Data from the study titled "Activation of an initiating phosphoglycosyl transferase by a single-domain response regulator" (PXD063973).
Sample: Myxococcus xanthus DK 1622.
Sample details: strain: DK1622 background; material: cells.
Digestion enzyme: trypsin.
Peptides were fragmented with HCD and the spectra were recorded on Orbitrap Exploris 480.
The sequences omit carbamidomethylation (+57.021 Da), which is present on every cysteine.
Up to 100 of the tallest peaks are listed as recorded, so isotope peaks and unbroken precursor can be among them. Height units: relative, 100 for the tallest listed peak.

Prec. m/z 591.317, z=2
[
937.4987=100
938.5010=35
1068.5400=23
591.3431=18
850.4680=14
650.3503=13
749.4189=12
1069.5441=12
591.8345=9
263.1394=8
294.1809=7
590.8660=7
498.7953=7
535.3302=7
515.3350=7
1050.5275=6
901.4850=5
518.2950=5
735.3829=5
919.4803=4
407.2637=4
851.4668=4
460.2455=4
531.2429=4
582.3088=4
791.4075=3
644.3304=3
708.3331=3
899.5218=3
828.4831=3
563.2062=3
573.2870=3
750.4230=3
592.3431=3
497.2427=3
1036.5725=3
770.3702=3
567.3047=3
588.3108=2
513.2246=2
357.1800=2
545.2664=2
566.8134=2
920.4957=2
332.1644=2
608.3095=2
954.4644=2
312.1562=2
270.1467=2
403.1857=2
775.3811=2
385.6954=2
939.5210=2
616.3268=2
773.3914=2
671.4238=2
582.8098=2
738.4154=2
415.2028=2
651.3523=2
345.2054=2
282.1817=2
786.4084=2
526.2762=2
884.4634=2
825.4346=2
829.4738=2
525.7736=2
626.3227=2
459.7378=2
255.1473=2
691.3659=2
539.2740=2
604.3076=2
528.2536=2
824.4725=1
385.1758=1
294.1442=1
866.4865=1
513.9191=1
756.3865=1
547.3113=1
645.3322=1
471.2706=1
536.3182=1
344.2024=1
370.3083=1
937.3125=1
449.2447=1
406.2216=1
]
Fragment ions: y2 294.1809; b3 332.1644; y3 407.2637; b4-H2O 415.2028; y8-H2O(2+) 460.2455; y4-NH3 518.2950; p-H2O(2+) 582.3088; p-H2O(2+) 13C 582.8098; y5 650.3503; y5 13C 651.3523; y6 749.4189; y6 13C 750.4230; y7 850.4680; y7 13C 851.4668; y8-H2O 919.4803; y8 937.4987; y8 13C 938.5010; y9-H2O 1050.5275; y9 1068.5400; y9 13C 1069.5441
Candidate: IMSTVDQLFK
Chance of being right: 99%
Also possible: nothing close
Formula: C53H88N12O16S
Share of listed intensity explained: 57%
From protein: FHA domain/tetratricopeptide repeat protein (MXAN_3108, Q1D7R2)
Protein's organism: Myxococcus xanthus
Precursor neutral mass: 1180.619 Da
Residues whose order the peaks leave open: D6-Q7, F9-K10